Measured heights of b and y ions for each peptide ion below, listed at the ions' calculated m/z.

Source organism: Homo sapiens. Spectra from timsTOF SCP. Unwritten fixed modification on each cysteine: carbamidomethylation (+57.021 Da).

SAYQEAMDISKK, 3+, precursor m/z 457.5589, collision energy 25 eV
```text
m_z 275.208 | intensity 35 | annotation y2
m_z 295.679 | intensity 45 | annotation y5 2+
m_z 322.140 | intensity 51 | annotation b3
m_z 362.240 | intensity 55 | annotation y3
m_z 396.718 | intensity 75 | annotation y7 2+
m_z 475.324 | intensity 63 | annotation y4
m_z 525.268 | intensity 62 | annotation y9 2+
m_z 579.241 | intensity 52 | annotation b5
m_z 590.351 | intensity 51 | annotation y5
m_z 606.800 | intensity 68 | annotation y10 2+
m_z 642.319 | intensity 100 | annotation y11 2+
m_z 650.278 | intensity 37 | annotation b6
m_z 721.391 | intensity 68 | annotation y6
m_z 781.319 | intensity 4 | annotation b7
m_z 792.428 | intensity 36 | annotation y7
m_z 921.471 | intensity 10 | annotation y8
m_z 1049.530 | intensity 26 | annotation y9
```

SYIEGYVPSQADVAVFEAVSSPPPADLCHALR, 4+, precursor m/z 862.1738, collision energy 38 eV
```text
m_z 251.103 | intensity 35 | annotation b2
m_z 288.203 | intensity 36 | annotation y2
m_z 364.187 | intensity 23 | annotation b3
m_z 493.229 | intensity 26 | annotation b4
m_z 496.299 | intensity 14 | annotation y4
m_z 526.769 | intensity 34 | annotation y9 2+
m_z 550.251 | intensity 26 | annotation b5
m_z 575.295 | intensity 27 | annotation y10 2+
m_z 623.822 | intensity 100 | annotation y11 2+
m_z 656.330 | intensity 27 | annotation y5
m_z 667.338 | intensity 43 | annotation y12 2+
m_z 710.854 | intensity 26 | annotation y13 2+
m_z 713.314 | intensity 23 | annotation b6
m_z 760.388 | intensity 38 | annotation y14 2+
m_z 769.414 | intensity 22 | annotation y6
m_z 795.906 | intensity 14 | annotation y15 2+
m_z 812.383 | intensity 51 | annotation b7
m_z 860.428 | intensity 35 | annotation y16 2+
m_z 884.441 | intensity 44 | annotation y7
m_z 933.962 | intensity 27 | annotation y17 2+
m_z 955.478 | intensity 22 | annotation y8
m_z 996.467 | intensity 16 | annotation b9
m_z 1052.531 | intensity 16 | annotation y9
m_z 1149.583 | intensity 24 | annotation y10
m_z 1161.581 | intensity 31 | annotation y22 2+
m_z 1195.563 | intensity 21 | annotation b11
m_z 1246.636 | intensity 28 | annotation y11
m_z 1310.590 | intensity 25 | annotation b12
m_z 1420.700 | intensity 7 | annotation y13
m_z 1480.695 | intensity 3 | annotation b14
```

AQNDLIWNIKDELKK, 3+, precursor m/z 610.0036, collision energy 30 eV
```text
m_z 314.146 | intensity 43 | annotation b3
m_z 388.292 | intensity 35 | annotation y3
m_z 494.295 | intensity 76 | annotation y8 2+
m_z 517.334 | intensity 81 | annotation y4
m_z 542.257 | intensity 100 | annotation b5
m_z 587.335 | intensity 89 | annotation y9 2+
m_z 632.361 | intensity 40 | annotation y5
m_z 643.877 | intensity 77 | annotation y10 2+
m_z 655.341 | intensity 19 | annotation b6
m_z 700.419 | intensity 51 | annotation y11 2+
m_z 757.932 | intensity 54 | annotation y12 2+
m_z 760.456 | intensity 22 | annotation y6
m_z 814.954 | intensity 60 | annotation y13 2+
m_z 841.449 | intensity 19 | annotation b14 2+
m_z 873.540 | intensity 49 | annotation y7
m_z 878.983 | intensity 78 | annotation y14 2+
m_z 987.583 | intensity 35 | annotation y8
m_z 1173.663 | intensity 21 | annotation y9
```

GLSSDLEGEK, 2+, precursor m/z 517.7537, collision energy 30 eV
```text
m_z 258.145 | intensity 70 | annotation b3
m_z 333.177 | intensity 68 | annotation y3
m_z 462.219 | intensity 64 | annotation y4
m_z 573.288 | intensity 42 | annotation b6
m_z 575.304 | intensity 100 | annotation y5
m_z 690.330 | intensity 58 | annotation y6
m_z 759.352 | intensity 58 | annotation b8
m_z 777.362 | intensity 67 | annotation y7
m_z 864.395 | intensity 44 | annotation y8
```